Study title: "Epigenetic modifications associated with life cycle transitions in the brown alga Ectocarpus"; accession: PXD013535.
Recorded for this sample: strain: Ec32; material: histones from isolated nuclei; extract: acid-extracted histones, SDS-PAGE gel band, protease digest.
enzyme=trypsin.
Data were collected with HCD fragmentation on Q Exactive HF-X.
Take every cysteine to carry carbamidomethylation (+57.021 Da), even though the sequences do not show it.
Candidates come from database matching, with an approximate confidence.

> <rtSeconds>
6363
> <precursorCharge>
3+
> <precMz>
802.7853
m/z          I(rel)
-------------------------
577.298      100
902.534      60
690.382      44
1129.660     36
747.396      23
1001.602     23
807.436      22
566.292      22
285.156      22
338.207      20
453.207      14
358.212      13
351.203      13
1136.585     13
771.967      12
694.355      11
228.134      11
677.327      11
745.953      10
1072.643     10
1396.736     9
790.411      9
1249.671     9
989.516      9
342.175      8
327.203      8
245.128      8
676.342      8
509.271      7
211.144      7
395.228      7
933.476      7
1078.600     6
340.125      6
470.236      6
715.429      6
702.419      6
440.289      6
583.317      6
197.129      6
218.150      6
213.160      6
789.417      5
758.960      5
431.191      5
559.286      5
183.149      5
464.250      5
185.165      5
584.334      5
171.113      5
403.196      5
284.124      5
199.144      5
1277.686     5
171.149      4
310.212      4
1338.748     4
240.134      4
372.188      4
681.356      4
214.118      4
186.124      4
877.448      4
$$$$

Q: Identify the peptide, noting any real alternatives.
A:
1) (pyro)-QILGNGQLSGLNVGAVVILPEGFK: very strong

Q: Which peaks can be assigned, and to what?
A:
int. LG 171.113
int. VV-CO 171.149
int. LP-CO 183.149
int. VI-CO 185.165
int. NV-CO 186.124
a2 197.129
int. VV 199.144
int. LP 211.144
int. VI 213.160
int. NV 214.118
int. LN 228.134
int. PEG 284.124
int. LGN 285.156
a3 310.212
int. LNV 327.203
b3 338.207
int. LGNG 342.175
y3 351.203
int. SGLN 372.188
b4 395.228
int. PEGF 431.191
b5 509.271
y5-H2O 559.286
b6 566.292
y5 577.298
b7-H2O 676.342
b7-NH3 677.327
y6 690.382
b7 694.355
b8-NH3 790.411
b8 807.436
b9-NH3 877.448
y8 902.534
b10-H2O 933.476
y9 1001.602
y10 1072.643
y11 1129.660
b13 1277.686

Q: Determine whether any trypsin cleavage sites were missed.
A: None.

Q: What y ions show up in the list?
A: y3, y5, y6, y8, y9, y10 and y11.